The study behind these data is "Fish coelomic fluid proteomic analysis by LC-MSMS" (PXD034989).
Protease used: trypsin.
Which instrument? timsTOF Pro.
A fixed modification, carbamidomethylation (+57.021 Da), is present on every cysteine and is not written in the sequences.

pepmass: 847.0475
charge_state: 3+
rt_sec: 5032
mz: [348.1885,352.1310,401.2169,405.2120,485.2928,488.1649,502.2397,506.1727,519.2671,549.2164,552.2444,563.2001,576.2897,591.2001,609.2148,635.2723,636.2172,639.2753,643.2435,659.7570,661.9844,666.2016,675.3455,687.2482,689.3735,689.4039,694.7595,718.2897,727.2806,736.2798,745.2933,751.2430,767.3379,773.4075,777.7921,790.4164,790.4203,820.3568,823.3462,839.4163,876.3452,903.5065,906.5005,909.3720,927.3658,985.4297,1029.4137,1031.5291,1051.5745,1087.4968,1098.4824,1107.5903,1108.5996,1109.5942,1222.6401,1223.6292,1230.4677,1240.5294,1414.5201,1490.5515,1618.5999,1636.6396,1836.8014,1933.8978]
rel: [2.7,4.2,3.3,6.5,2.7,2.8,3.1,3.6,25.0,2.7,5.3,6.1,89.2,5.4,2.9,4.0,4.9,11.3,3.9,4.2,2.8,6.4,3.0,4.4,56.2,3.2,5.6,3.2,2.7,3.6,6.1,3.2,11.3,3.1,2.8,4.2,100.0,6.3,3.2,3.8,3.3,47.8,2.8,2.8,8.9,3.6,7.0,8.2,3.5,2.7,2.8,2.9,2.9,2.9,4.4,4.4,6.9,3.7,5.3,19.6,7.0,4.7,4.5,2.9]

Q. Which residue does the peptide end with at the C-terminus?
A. Arginine, i.e. R.

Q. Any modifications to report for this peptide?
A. Yes, the peptide has oxidation on M5.

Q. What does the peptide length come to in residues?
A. The peptide has 23 residues.

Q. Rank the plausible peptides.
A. {"SIFGM[Oxidation]SQCTSDSDGFLTIGCLAR": 0.99}

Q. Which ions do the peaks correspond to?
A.
b3	348.1885
internal FGM[Oxidation]	352.1310
b4	405.2120
y4-17	502.2397
y4	519.2671
b5	552.2444
y5	576.2897
b6	639.2753
y6	689.3735
b7	767.3379
y7-17	773.4075
y7	790.4203
y8	903.5065
b8	927.3658
y18-18^2	985.4297
y10	1107.5903
y10 isotope	1108.5996
y10 2nd isotope	1109.5942
y11	1222.6401
b11	1230.4677
b13-18	1414.5201
b15-18	1618.5999
b15	1636.6396

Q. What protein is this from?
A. Uncharacterized protein LOC109106335 (LOC109106335, A0A9R0A8J6, Cyprinus carpio), residues 140 to 162; the same sequence is also encoded elsewhere (other genes: 14).